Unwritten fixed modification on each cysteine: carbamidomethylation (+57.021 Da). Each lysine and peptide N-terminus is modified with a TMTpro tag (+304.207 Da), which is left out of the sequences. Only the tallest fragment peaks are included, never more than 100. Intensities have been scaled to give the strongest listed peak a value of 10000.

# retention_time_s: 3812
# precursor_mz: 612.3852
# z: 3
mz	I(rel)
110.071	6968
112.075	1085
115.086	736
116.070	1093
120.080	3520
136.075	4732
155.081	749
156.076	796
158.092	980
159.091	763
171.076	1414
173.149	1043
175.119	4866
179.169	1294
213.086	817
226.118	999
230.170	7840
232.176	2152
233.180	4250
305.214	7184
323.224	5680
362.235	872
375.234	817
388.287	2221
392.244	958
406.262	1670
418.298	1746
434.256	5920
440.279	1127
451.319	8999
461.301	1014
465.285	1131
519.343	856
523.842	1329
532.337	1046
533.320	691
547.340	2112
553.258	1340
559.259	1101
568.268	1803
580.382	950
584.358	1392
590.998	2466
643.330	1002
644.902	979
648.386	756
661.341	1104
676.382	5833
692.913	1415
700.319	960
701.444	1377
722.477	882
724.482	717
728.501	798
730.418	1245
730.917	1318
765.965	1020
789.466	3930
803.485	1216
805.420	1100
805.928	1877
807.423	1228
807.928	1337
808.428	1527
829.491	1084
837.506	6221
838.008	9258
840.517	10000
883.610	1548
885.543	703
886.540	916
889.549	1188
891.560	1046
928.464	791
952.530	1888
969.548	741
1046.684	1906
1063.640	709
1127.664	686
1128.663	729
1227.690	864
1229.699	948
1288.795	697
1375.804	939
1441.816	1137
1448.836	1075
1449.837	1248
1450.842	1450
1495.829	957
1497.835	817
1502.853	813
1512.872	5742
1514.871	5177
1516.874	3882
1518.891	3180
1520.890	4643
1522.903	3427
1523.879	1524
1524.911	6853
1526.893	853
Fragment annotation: 136.075 [imm Y] | 305.214 [tag ion] | 406.262 [a1+] | 434.256 [b1+] | 451.319 [y1+] | 519.343 [a2+] | 523.842 [y3++] | 547.340 [b2+] | 580.382 [y4++] | 644.902 [y5++] | 648.386 [a3+] | 676.382 [b3+] | 692.913 [b6++] | 701.444 [y6++] | 789.466 [b4+] | 883.610 [y2+] | 952.530 [b5+] | 1046.684 [y3+] | 1288.795 [y5+]
Putative peptide: EIQ[+0.9840]IYKK (0.99)
Modifications: deamidation on Q3 | Molecular formula: C67[13C]21H146N12[15N]6O22 | Bonds covered: 6 of 6 | Residues whose order the peaks leave open: none

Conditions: The sample was prepared from Homo sapiens. Digestion protease: trypsin. The measurements used Orbitrap Exploris 480 as the mass spectrometer and HCD for fragmentation.